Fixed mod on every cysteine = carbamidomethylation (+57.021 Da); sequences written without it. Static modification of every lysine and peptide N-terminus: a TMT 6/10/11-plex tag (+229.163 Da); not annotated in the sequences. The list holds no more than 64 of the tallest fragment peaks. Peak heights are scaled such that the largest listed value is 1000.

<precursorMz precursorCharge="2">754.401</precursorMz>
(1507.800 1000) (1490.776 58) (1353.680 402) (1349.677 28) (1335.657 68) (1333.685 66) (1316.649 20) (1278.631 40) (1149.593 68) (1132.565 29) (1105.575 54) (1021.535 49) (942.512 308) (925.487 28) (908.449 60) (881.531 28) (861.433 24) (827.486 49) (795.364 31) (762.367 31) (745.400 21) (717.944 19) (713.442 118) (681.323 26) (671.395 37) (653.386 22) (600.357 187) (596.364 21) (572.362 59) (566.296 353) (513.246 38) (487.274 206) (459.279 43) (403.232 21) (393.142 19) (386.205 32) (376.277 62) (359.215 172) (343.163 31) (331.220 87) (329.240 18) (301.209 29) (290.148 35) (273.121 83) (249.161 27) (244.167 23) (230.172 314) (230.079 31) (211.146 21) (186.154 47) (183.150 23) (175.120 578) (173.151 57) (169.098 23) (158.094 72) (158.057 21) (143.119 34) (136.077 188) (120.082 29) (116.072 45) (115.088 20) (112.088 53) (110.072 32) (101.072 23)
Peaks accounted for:
ion	m/z
y1 +R	175.120
y2 +D	290.148
y3 +L	403.232
y4 +Y	566.296
y5 +D	681.323
y6 +N	795.364
y7 +L	908.449
y8 +I	1021.535
y9 +Q	1149.593
b1 +E	359.215
b2 +Q	487.274
b3 +I	600.357
b4 +L	713.442
b5 +N	827.486
b6 +D	942.512
b7 +Y	1105.575
b9 +LD	1333.685
y1-NH3	158.094
y2-NH3	273.121
y3-NH3	386.205
y9-NH3	1132.565
b6-NH3	925.487
a1	331.220
a2	459.279
a3	572.362
p-H2O^2	745.400
p	1507.800
int(ND)	230.079
int(LND)	343.163
int(NDY)	393.142
imm. Q	101.072
imm. R-NH3	112.088
imm. Y	136.077
whole tag	230.172
Match: EQILNDYLDR (prob. 99%)
Modifications: only the fixed ones; Formula: C63[13C]4H107N16[15N]O22; Share of listed intensity explained: 77%; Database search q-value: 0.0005; Protein match: Transcription termination/antitermination protein NusA (nusA, Q0K9B8); Position in protein: 127-136; Observed mass: 1506.787 Da; Residues the ladder does not order: none

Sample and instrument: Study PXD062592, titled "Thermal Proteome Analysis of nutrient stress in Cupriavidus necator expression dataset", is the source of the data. The origin of the sample is Cupriavidus necator H16. Recorded for this sample: strain: H16; material: cells. Enzymatic digestion was performed using trypsin. Instrument | Q Exactive. These are deconvoluted peaks, so an ion of higher charge, the precursor included, can appear at its 1+ m/z.